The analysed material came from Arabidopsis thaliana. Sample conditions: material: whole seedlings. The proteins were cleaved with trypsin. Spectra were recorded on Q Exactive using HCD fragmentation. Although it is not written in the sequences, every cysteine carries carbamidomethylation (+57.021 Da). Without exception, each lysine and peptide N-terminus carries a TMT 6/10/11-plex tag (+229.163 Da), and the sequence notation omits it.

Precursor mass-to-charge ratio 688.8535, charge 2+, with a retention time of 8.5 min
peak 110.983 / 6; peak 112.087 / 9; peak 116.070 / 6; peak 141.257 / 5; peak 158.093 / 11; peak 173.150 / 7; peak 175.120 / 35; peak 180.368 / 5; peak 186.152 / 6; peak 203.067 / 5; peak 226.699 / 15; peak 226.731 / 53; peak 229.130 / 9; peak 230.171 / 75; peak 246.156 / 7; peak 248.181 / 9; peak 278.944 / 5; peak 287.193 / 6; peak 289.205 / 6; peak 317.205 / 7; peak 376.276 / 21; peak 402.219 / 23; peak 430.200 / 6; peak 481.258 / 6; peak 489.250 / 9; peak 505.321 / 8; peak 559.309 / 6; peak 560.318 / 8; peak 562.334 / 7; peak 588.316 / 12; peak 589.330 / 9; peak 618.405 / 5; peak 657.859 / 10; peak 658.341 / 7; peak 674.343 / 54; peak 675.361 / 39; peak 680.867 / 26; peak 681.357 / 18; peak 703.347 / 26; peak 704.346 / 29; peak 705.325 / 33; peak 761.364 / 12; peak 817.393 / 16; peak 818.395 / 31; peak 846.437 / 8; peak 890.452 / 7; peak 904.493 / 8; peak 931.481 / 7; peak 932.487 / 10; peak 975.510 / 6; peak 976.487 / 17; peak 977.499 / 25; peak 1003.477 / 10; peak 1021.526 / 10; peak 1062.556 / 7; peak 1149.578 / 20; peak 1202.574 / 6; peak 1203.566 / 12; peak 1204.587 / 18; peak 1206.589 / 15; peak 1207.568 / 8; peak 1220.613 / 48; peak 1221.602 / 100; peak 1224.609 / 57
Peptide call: GDSVDNLSNAR
Reliability: 90%
Close rivals: none in contention
Modifications: only the fixed ones
Monoisotopic mass: 1375.6895 Da
Precursor mass error: +2.2 ppm
Matched intensity: 27%
Measured neutral mass: 1375.692 Da
Residues the ladder does not order: L7-N9
Annotated peaks: 175.120 = y1+; 246.156 = y2+; 560.318 = y5+; 287.193 = b1+; 402.219 = b2+; 489.250 = b3+; 588.316 = b4+; 703.347 = b5+; 817.393 = b6+; 1202.574 = b10+; 158.093 = y1-NH3+; 229.130 = y2-NH3+; 430.200 = y4-NH3+; 675.361 = a5+; 112.087 = immonium R-NH3; 230.171 = whole tag